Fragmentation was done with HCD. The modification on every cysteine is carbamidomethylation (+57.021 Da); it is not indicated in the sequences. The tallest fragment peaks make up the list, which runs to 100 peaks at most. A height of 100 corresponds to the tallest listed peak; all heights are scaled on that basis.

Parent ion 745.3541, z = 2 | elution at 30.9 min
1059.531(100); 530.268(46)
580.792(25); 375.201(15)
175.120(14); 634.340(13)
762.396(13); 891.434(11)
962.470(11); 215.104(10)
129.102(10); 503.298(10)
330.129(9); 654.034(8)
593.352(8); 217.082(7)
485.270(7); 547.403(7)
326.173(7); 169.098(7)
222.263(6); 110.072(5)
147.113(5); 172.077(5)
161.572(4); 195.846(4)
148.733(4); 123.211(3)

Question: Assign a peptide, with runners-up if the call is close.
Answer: VDDTPAEQMKAER (99%)

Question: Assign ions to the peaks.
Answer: y9 at 1059.531, y9++ at 530.268, y10++ at 580.792, y3 at 375.201, y1 at 175.120, y5 at 634.340, y6 at 762.396, y7 at 891.434, y8 at 962.470, b2 at 215.104, y4 at 503.298, b3 at 330.129, int. DT at 217.082, int. PA at 169.098

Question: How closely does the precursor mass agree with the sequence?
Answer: The error is +3.9 ppm, given a calculated m/z of 745.3512.

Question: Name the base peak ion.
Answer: You are looking at y9 at m/z 1059.531, which corresponds to the last 9 residues (PAEQMKAER), charge 1+.

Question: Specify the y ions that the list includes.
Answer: y1, y3, y4, y5, y6, y7, y8, y9 and y10.

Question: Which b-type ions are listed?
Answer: b2 and b3.